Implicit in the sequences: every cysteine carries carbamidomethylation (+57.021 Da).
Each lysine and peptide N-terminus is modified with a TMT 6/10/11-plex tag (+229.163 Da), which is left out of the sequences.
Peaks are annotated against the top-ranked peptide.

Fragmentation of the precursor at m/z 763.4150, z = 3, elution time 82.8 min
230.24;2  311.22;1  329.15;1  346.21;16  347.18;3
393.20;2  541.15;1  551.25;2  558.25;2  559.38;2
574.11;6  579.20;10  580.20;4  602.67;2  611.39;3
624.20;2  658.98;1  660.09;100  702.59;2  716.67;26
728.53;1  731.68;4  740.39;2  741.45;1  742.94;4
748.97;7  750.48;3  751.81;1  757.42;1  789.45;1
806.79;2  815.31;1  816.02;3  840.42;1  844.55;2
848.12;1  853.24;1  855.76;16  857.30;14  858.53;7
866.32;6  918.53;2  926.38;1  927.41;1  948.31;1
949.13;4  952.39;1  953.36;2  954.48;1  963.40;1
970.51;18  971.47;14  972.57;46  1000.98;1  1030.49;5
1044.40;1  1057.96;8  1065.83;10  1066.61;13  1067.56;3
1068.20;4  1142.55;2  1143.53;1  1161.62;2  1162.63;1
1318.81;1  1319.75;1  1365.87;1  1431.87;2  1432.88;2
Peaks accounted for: 346.21 (y3 +GNR) | 558.25 (y5 +PD) | 857.30 (y8 +PTT) | 970.51 (y9 +I) | 750.48 (y12^2 +KGD) | 855.76 (y14^2 +PL) | 579.20 (b3 +YGE) | 574.11 (b6^2 +PLK) | 660.09 (b8^2 +GD) | 716.67 (b9^2 +I) | 866.32 (b12^2 +PTT) | 1057.96 (b16^2) | 551.25 (a3) | 580.20 (b3 M+1) | 971.47 (y9 M+1)
Leading candidate: YGEPLKGDIPTTPDGNR
Probability correct: 0.99
Precursor error: +0.8 ppm
Backbone bonds with an ion: 8 of 16
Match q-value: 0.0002
Protein's organism: Paratrimastix pyriformis
Measured neutral mass: 2287.223 Da
Order taken from the database: Y1-E3, P4-L5, G7-D8, P10-T12, P13-D14, G15-N16

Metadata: The sample was taken from Paratrimastix pyriformis. Recorded for this sample: material: cells; tmt channels: differential centrifugation subcellular fractions (LOPIT). Proteins were proteolysed with trypsin. The fragmentation method was CID, and the measurements were made on Orbitrap Fusion. The fragment scans are low resolution (about ±0.5 m/z).